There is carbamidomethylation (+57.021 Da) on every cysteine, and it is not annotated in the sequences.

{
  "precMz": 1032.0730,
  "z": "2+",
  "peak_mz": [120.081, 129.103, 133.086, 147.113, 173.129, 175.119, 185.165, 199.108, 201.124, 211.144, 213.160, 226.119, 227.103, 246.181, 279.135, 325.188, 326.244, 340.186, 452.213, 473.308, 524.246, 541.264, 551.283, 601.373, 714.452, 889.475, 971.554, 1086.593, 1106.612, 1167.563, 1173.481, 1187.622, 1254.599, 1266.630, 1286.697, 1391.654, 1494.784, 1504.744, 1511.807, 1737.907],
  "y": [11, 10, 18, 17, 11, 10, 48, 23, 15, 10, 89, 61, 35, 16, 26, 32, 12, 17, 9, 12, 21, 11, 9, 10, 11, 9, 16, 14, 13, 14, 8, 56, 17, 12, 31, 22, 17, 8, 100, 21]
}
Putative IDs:
- LVLPEPQVTDQELQQVVK: 0.99
PTMs: none
Molecular formula: C92H155N23O30
Calculated mass: 2062.1310 Da
Explained intensity: 77%
Bond coverage: 11 of 17
Precursor neutral mass: 2062.131 Da
Order not shown by the fragments: L1-V2, P4-E5, P6-Q7, T9-D10, Q11-E12, Q15-V16
Peak assignments: y1-H2O 129.103 | y1 147.113 | int. VT-CO 173.129 | a2 185.165 | int. PE-CO 199.108 | int. VT 201.124 | int. LP 211.144 | b2 213.160 | int. PQ 226.119 | int. PE 227.103 | y2 246.181 | int. PQV 325.188 | b3 326.244 | int. LPE 340.186 | int. PEPQ 452.213 | y4 473.308 | int. PQVTD 541.264 | int. PEPQV 551.283 | y5 601.373 | y6 714.452 | y8 971.554 | y10 1187.622 | y11 1286.697 | y13-NH3 1494.784 | y13 1511.807 | y15 1737.907

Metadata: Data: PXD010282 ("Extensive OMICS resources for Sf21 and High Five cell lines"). The study's record names Spodoptera frugiperda and Trichoplusia ni. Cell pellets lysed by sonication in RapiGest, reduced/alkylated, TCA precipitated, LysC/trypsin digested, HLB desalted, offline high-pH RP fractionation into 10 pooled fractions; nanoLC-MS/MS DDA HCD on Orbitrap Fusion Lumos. Recorded for this sample: strain: Sf21; material: cells; extract: tryptic peptides, high pH reversed-phase prefractionated; method: MaxQuant Andromeda peak list, HCD FTMS. Digest: trypsin. Processing: isotope clusters collapsed and converted to charge 1; other peaks left as measured.